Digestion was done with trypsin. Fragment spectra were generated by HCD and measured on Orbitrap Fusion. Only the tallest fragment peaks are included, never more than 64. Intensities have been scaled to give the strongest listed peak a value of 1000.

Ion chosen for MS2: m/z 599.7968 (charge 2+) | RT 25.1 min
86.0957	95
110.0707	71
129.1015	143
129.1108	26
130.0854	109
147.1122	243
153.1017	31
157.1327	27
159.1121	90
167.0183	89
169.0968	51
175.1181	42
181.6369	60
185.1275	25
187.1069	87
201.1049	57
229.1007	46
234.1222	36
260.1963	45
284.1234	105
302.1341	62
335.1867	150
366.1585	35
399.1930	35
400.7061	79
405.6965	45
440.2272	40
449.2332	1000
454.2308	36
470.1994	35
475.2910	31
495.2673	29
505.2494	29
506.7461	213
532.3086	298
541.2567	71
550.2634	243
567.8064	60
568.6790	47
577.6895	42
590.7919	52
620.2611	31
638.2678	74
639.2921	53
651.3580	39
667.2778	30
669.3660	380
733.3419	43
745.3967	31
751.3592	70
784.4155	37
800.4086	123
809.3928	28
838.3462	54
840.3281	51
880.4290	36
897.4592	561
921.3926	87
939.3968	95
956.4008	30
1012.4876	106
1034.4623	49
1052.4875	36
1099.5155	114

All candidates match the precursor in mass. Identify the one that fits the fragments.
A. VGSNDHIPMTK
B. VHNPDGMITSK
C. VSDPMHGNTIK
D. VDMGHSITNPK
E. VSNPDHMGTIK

C
A count of matched b and y ions gives 4 for A, 6 for B, 21 for C, 4 for D and 11 for E.

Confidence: firm
Peak labels: 147.11 y1 | 260.20 y2 | 475.29 y4 | 532.31 y5 | 669.37 y6 | 335.19 y6^2 | 800.41 y7 | 400.71 y7^2 | 897.46 y8 | 449.23 y8^2 | 1012.49 y9 | 506.75 y9^2 | 1099.52 y10 | 550.26 y10^2 | 187.11 b2 | 302.13 b3 | 667.28 b6 | 838.35 b8 | 939.40 b9 | 470.20 b9^2 | 1052.49 b10 | 129.10 y1-18 | 130.09 y1-17 | 651.36 y6-18 | 880.43 y8-17 | 440.23 y8-18^2 | 541.26 y10-18^2 | 169.10 b2-18 | 284.12 b3-18 | 921.39 b9-18 | 1034.46 b10-18 | 159.11 a2 | 639.29 a6 | 590.79 precursor-18^2 | 201.10 PM-28 internal | 229.10 PM internal | 366.16 PMH internal | 638.27 PMHGNT internal | 86.10 Imm-L/I | 110.07 Imm-H